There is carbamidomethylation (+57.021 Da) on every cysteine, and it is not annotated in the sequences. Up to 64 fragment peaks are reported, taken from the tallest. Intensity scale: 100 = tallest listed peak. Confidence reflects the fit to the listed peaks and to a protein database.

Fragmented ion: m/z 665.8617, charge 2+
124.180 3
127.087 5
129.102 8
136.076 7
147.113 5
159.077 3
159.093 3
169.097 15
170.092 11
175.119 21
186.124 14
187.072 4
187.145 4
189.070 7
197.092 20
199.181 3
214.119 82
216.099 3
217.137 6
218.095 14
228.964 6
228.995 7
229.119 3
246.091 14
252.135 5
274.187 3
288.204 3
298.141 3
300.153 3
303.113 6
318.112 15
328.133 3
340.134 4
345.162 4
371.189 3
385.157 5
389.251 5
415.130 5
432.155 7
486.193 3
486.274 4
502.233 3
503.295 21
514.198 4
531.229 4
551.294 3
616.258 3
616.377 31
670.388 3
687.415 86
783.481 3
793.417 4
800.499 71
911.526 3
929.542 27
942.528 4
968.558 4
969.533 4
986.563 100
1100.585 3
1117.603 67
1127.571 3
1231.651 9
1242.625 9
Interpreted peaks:
- 175.119: y1 +R
- 288.204: y2 +I
- 389.251: y3 +T
- 503.295: y4 +N
- 616.377: y5 +I
- 687.415: y6 +A
- 800.499: y7 +I
- 929.542: y8 +E
- 986.563: y9 +G
- 1117.603: y10 +M
- 1231.651: y11 +N
- 214.119: b2 +VN
- 345.162: b3 +M
- 670.388: y6-NH3
- 911.526: y8-H2O
- 968.558: y9-H2O
- 969.533: y9-NH3
- 1100.585: y10-NH3
- 197.092: b2-NH3
- 328.133: b3-NH3
- 385.157: b4-NH3
- 514.198: b5-NH3
- 186.124: a2
- 159.077: internal GE-CO
- 187.072: internal GE
- 189.070: internal MG
- 216.099: internal NT
- 218.095: internal NM-CO
- 246.091: internal NM
- 300.153: internal GEI
- 303.113: internal NMG
- 318.112: internal MGE
- 432.155: internal NMGE
Putative IDs:
  VNMGEIAINTIR [near certain]
PTMs: none; Calculated monoisotopic mass: 1329.7075 Da; Precursor mass error: +1.0 ppm; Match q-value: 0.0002; Observed mass: 1329.709 Da

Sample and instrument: The protein sample was treated with trypsin for digestion. Recorded with HCD fragmentation (instrument: Orbitrap Exploris 480).